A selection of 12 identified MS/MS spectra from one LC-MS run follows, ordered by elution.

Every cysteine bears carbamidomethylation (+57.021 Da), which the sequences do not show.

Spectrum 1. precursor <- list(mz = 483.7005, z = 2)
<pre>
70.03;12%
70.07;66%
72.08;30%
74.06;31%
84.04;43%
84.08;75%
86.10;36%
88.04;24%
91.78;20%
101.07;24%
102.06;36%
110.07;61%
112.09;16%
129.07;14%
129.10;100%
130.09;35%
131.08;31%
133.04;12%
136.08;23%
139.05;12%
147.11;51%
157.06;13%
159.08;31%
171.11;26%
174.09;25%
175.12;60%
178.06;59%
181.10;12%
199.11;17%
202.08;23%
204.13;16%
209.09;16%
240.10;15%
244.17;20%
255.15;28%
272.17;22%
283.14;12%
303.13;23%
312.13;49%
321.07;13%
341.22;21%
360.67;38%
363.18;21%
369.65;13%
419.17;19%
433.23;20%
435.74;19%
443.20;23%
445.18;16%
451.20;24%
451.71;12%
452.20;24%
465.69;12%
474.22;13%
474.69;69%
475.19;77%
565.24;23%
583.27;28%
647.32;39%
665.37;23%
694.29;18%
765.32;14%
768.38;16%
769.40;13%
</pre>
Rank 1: NSAESDGMR (very high, 99%)
Modifications: none | Protein: Xaa-Pro aminopeptidase 1 (Xpnpep1, Q6P1B1) | Taxon: Mus musculus
Fragment matches: 475.19 p-17^2+, 474.69 p-18^2+, 175.12 y1, 84.04 immonium E-18, 102.06 immonium E, 174.09 a2, 88.04 immonium D, 565.24 y5, 202.08 b2, 363.18 y3, 694.29 y6, 112.09 immonium R-17, 765.32 y7

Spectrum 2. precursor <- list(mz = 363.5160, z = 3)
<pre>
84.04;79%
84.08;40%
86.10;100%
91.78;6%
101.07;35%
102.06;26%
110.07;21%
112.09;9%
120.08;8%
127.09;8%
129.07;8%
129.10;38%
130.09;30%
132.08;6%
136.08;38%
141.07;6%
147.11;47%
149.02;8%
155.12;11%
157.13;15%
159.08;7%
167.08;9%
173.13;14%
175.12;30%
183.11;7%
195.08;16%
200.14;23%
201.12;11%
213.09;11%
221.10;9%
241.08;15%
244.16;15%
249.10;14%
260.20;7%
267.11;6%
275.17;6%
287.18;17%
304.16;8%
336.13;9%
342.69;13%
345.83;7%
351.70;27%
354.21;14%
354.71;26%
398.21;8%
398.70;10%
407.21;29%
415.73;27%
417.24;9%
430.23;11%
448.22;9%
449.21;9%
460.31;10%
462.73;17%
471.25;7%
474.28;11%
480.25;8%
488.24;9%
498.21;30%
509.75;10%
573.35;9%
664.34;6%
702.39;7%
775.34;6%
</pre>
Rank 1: EEQERLER (very high, 99%)
Modifications: none | Protein: Ensconsin (Map7, O88735) | Taxon: Mus musculus
Fragment matches: 86.10 immonium L/I, 84.04 immonium E-18, 101.07 immonium Q, 175.12 y1, 407.21 y6-17^2+, 351.70 y5^2+, 415.73 y6^2+, 102.06 a1, 287.18 y4^2+, 241.08 b2-18, 342.69 y5-18^2+, 573.35 y4, 417.24 y3, 112.09 immonium R-17, 304.16 y2, 480.25 y7^2+, 471.25 y7-18^2+, 702.39 y5

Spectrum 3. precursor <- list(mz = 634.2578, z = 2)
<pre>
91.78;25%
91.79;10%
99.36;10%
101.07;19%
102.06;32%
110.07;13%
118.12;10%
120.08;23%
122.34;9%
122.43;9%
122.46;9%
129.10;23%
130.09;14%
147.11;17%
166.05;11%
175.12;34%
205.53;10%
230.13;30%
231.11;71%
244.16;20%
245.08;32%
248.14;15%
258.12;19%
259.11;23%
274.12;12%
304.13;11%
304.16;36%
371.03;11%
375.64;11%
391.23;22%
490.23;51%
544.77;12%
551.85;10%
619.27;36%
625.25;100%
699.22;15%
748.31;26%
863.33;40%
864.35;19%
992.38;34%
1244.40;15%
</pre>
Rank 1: QFEDEEGEER (very high, 99%)
Modifications: none | Protein: Apoptotic chromatin condensation inducer in the nucleus (Acin1, Q9JIX8) | Taxon: Mus musculus
Fragment matches: 625.25 p-18^2+, 490.23 y4, 863.33 y7, 619.27 y5, 304.16 y2, 992.38 y8, 175.12 y1, 245.08 internal ED, 102.06 immonium E, 748.31 y6, 120.08 immonium F, 259.11 b2-17, 258.12 b2-18, 101.07 a1, 248.14 a2

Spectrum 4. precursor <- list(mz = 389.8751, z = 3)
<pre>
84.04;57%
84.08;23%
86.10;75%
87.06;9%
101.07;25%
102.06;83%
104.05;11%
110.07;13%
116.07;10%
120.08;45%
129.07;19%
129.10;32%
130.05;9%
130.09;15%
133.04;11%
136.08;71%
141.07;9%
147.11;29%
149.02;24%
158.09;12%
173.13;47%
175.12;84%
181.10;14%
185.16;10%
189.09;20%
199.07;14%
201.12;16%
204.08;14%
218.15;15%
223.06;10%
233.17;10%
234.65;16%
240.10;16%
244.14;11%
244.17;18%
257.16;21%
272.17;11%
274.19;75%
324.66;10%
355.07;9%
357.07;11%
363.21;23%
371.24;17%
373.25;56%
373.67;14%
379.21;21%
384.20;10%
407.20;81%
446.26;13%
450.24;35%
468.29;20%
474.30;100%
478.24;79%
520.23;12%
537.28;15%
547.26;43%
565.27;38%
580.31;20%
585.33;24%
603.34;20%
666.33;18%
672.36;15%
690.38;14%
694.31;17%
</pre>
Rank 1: RSYASETVVR (very high, 99%)
Modifications: none | Protein: Glial fibrillary acidic protein (Gfap, P03995) | Taxon: Mus musculus
Fragment matches: 474.30 y4, 175.12 y1, 102.06 immonium E, 407.20 b3, 478.24 b4, 274.19 y2, 136.08 immonium Y, 84.04 immonium E-18, 373.25 y3, 173.13 internal TV-28, 547.26 b5-18, 565.27 b5, 450.24 a4, 585.33 y5-18, 257.16 y2-17, 379.21 a3, 603.34 y5, 694.31 b6, 201.12 internal TV, 537.28 a5, 672.36 y6-18, 690.38 y6, 158.09 y1-17, 244.14 b2

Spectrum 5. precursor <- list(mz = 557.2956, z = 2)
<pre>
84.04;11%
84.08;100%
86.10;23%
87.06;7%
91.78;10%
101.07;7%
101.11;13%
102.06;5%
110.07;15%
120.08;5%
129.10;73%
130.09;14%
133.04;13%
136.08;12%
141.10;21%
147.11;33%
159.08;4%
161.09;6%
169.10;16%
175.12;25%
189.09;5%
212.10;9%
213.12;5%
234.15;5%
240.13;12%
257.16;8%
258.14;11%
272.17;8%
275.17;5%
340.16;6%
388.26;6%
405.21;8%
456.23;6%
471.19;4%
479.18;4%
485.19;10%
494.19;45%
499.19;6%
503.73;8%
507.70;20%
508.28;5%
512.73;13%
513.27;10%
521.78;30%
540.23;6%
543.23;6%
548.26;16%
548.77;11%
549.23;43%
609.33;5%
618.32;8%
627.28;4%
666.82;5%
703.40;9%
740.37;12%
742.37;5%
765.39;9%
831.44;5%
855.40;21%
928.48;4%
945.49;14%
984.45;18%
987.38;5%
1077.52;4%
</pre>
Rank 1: APNQTDVLQK (high, 90%)
Modifications: none
Fragment matches: 84.08 immonium K-17, 129.10 y1-18, 147.11 y1, 521.78 y9^2+, 86.10 immonium L/I, 141.10 a2, 169.10 b2, 945.49 y8, 130.09 y1-17, 101.11 immonium K, 84.04 immonium Q-17, 258.14 y2-17, 513.27 y9-17^2+, 703.40 y6, 257.16 y2-18, 87.06 immonium N, 101.07 immonium Q, 388.26 y3, 340.16 internal PNQ, 275.17 y2, 831.44 y7, 627.28 b6, 928.48 y8-17

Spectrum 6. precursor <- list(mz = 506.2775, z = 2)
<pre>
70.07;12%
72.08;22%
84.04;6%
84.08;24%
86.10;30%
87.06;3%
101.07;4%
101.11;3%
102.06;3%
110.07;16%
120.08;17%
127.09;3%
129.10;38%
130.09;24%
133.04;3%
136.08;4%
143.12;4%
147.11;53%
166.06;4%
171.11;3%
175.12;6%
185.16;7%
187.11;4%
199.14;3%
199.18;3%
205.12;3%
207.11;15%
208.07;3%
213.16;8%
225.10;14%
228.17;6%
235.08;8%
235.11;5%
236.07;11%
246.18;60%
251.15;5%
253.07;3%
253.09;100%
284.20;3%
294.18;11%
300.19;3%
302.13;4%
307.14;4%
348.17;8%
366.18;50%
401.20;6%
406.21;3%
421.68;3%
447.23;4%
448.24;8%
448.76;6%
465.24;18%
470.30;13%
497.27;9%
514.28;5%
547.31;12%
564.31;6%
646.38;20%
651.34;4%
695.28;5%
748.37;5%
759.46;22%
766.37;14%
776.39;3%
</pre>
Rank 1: DHLVVSDVK (very high, 99%)
Modifications: none | Protein: Neuronal cell adhesion molecule (Nrcam, Q810U4) | Taxon: Mus musculus
Fragment matches: 253.09 b2, 246.18 y2, 147.11 y1, 366.18 b3, 129.10 y1-18, 86.10 immonium L/I, 130.09 y1-17, 84.08 immonium K-17, 72.08 immonium V, 759.46 y7, 646.38 y6, 465.24 b4, 110.07 immonium H, 766.37 b7, 225.10 a2, 547.31 y5, 497.27 p-18^2+, 235.08 b2-18, 213.16 internal LV, 448.24 y4, 348.17 b3-18, 185.16 internal LV-28, 448.76 y8^2+, 228.17 y2-18, 564.31 b5, 401.20 internal VVSD, 251.15 internal HL, 748.37 b7-18, 651.34 b6, 302.13 internal VSD, 187.11 internal VS, 447.23 b4-18, 101.11 immonium K, 199.14 internal VV

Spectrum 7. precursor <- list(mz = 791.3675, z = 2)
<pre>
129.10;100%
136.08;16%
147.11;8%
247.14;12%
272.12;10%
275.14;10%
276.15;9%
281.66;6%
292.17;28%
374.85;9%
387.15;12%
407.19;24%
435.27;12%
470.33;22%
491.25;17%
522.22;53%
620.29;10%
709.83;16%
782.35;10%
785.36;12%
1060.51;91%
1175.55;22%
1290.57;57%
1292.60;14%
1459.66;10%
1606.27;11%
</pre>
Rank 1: YKDDPETLENTEK (very high, 99%)
Modifications: none | Protein: ABPA2 (Scgb1b2, O35176) | Taxon: Mus musculus
Fragment matches: 129.10 y1-18, 1060.51 y9, 1290.57 y11, 522.22 b4, 292.17 b2, 407.19 b3, 1175.55 y10, 491.25 y4, 709.83 y12^2+, 136.08 immonium Y, 620.29 y5, 275.14 b2-17, 276.15 y2, 147.11 y1

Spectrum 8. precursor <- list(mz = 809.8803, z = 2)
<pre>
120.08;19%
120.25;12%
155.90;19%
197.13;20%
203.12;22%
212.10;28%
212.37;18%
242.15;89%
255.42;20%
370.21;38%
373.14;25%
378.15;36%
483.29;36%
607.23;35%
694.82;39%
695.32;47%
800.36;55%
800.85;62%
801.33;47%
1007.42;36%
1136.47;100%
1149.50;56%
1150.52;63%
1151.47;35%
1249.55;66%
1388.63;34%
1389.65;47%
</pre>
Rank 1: GALQIEQSEESDQGK (high, 90%)
Modifications: none | Protein: Receptor-type tyrosine-protein phosphatase delta (Ptprd, Q64487) | Taxon: Mus musculus
Fragment matches: 1136.47 y10, 242.15 b3, 1249.55 y11, 370.21 b4, 1007.42 y9, 483.29 b5

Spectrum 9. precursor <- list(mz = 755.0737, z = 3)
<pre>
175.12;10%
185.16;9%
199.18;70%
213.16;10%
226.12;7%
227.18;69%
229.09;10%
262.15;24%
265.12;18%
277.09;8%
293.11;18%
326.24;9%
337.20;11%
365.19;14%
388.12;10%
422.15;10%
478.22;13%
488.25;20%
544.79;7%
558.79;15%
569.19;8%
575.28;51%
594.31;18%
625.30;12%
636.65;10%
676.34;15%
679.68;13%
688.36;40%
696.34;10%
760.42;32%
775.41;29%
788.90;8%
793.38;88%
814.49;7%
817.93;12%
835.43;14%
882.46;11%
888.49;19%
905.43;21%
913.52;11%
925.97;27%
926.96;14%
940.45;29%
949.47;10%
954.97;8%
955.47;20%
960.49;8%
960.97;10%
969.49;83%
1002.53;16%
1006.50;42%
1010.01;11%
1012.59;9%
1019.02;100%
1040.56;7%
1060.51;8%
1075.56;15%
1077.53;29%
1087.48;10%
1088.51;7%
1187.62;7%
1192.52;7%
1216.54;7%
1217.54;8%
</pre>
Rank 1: LLVSSEDYGRDLTGVQNLRK (high, 90%)
Modifications: none | Protein: Spectrin alpha chain, non-erythrocytic 1 (Sptan1, P16546) | Taxon: Mus musculus
Fragment matches: 1019.02 y18^2+, 969.49 y17^2+, 199.18 a2, 227.18 b2, 760.42 y13^2+, 925.97 y16^2+, 1075.56 y19^2+, 679.68 y18^3+, 817.93 y14^2+, 882.46 y15^2+, 1010.01 y18-18^2+, 960.97 y17-17^2+, 326.24 b3, 960.49 y17-18^2+, 814.49 y7
Looks chimeric with: VAGHPDVVINNAAGNFISPSER, 3+, precursor 755.38. Ions: 175.12 y1, 365.19 b4, 488.25 y4, 575.28 y5, 676.34 b7, 688.36 y6, 775.41 b8, 835.43 y7, 888.49 b9, 949.47 y8, 1002.53 b10, 1006.50 y9, 1077.53 y10, 1187.62 b12

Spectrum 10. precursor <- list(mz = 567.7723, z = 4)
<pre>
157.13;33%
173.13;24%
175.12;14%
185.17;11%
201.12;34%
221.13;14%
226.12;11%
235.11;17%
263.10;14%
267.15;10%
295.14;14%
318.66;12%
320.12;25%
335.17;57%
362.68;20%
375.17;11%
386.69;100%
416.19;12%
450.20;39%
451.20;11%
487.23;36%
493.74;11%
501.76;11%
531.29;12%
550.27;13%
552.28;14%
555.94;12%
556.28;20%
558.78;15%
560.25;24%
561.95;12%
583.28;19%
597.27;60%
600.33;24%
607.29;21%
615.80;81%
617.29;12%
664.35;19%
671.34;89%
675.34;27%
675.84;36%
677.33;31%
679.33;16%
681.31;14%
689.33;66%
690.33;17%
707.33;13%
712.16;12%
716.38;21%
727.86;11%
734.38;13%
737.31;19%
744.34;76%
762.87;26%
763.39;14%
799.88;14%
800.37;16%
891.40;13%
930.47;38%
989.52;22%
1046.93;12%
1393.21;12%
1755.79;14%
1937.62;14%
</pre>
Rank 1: ALSQRDPPHNNFFFFDGMK (very high, 99%)
Modifications: none | Protein: SUMO-activating enzyme subunit 1 (Sae1, Q9R1T2) | Taxon: Mus musculus
Fragment matches: 671.34 b6, 615.80 b11^2+, 744.34 y6, 689.33 b12^2+, 597.27 y5, 335.17 y3, 450.20 y4, 487.23 internal SQRD, 157.13 a2, 762.87 b13^2+, 320.12 internal FDG, 560.25 internal PPHNN, 558.78 b10^2+, 550.27 b10-17^2+, 891.40 y7, 501.76 b9^2+

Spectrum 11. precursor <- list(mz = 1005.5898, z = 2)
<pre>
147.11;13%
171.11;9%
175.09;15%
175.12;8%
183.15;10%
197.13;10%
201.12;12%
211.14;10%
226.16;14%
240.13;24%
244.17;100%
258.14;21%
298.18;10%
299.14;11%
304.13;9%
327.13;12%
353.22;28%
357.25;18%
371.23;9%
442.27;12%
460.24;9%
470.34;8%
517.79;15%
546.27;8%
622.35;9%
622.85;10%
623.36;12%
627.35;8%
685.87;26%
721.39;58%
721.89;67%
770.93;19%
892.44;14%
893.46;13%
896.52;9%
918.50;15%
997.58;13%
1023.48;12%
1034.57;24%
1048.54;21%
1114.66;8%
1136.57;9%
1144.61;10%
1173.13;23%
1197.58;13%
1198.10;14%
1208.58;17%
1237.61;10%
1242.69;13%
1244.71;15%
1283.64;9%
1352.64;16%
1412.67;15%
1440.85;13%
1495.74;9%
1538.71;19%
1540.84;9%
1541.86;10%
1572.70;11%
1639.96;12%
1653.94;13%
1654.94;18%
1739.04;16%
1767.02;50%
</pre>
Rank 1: FQEEVKIPRVNISLLPK (high, 90%)
Modifications: none | Protein: N-acetylglucosamine-1-phosphotransferase subunits alpha/beta (Gnptab, Q69ZN6) | Taxon: Mus musculus
Fragment matches: 244.17 y2, 1767.02 b15, 770.93 b13^2+, 1654.94 b14 isotope, 357.25 y3, 226.16 y2-18, 1653.94 b14, 147.11 y1, 1540.84 b13, 470.34 y4

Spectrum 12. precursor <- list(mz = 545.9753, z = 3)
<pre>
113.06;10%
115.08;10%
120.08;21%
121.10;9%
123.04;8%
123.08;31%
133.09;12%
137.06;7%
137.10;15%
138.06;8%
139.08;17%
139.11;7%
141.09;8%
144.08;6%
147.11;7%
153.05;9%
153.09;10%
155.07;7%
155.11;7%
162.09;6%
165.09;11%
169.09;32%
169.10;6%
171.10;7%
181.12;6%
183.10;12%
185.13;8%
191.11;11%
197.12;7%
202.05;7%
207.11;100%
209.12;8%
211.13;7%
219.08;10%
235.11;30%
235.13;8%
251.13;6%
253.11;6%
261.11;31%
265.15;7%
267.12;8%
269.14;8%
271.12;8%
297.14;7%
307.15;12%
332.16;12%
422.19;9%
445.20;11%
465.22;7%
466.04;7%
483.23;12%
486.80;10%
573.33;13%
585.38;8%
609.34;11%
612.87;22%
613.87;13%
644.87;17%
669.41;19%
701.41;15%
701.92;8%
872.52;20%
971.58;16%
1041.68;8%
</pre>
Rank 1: SFLAM[Oxidation]VVDIVRELK (high, 90%)
Modifications: oxidation on M5 | Protein: Pyridoxal kinase (Pdxk, Q8K183) | Taxon: Mus musculus
Fragment matches: 207.11 a2, 235.11 b2, 612.87 y11-64^2+, 120.08 immonium F, 872.52 y7, 669.41 y12-64^2+, 644.87 y11^2+, 971.58 y8, 701.41 y12^2+, 332.16 internal LAM[Oxidation], 609.34 y10^2+, 147.11 y1

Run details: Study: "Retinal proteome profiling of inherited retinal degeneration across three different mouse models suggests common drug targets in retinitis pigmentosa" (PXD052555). Sample source (organism): Mus musculus. Frozen retinas ground in liquid nitrogen, lysed in SDC buffer, reduced with TCEP, alkylated with chloroacetamide, digested with Lys-C and trypsin, desalted on C18; label-free DDA LC-MS/MS on Q Exactive, MaxQuant/MaxLFQ quantification. The sample: material: retina; genotype: Pde6b rd10 homozygous; health: retinitis pigmentosa model; time: postnatal day 38; setting: dark rearing to postnatal day 28, then cyclic light rearing for 9 days; sex: male. Peptides were generated by digestion with trypsin. Mass spectrometer: Q Exactive. Fragmentation method: HCD.